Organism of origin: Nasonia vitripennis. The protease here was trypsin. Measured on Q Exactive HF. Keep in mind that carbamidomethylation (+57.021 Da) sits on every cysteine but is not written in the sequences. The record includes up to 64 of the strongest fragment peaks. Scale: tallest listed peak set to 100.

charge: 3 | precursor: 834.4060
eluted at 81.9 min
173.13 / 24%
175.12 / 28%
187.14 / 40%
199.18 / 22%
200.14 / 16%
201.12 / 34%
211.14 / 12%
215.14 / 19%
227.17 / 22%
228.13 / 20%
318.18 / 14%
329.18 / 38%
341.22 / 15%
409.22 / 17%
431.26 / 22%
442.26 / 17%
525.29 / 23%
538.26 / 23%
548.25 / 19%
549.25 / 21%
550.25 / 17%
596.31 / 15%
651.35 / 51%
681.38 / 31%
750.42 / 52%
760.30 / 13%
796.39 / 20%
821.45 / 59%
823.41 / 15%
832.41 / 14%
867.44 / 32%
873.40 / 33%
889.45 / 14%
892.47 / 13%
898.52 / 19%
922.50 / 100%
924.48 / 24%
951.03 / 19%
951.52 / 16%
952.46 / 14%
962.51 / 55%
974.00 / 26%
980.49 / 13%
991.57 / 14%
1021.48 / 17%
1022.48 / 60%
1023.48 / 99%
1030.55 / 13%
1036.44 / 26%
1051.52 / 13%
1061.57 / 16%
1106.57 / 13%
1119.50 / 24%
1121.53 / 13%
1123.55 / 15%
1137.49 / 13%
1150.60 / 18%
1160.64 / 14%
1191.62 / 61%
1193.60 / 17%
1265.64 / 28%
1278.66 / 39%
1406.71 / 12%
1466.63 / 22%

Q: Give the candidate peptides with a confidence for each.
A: GAYHPSM[+15.9949]IYTVDDITAVIEYAR
Estimated confidence: 0.99

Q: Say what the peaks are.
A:
m/z 175.12: y1 +R
m/z 409.22: y3 +YA
m/z 538.26: y4 +E
m/z 651.35: y5 +I
m/z 750.42: y6 +V
m/z 821.45: y7 +A
m/z 922.50: y8 +T
m/z 1150.60: y10 +DI
m/z 1265.64: y11 +D
m/z 760.30: b7
m/z 873.40: b8 +I
m/z 1036.44: b9 +Y
m/z 1137.49: b10 +T
m/z 1466.63: b13 +VDD
m/z 1119.50: b10-H2O

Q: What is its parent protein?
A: Beta-hexosaminidase (A0A7M7Q678), residues 246 to 267 (not unique: other genes encoding it, 1).

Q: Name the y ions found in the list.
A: y1, y3, y4, y5, y6, y7, y8, y10 and y11.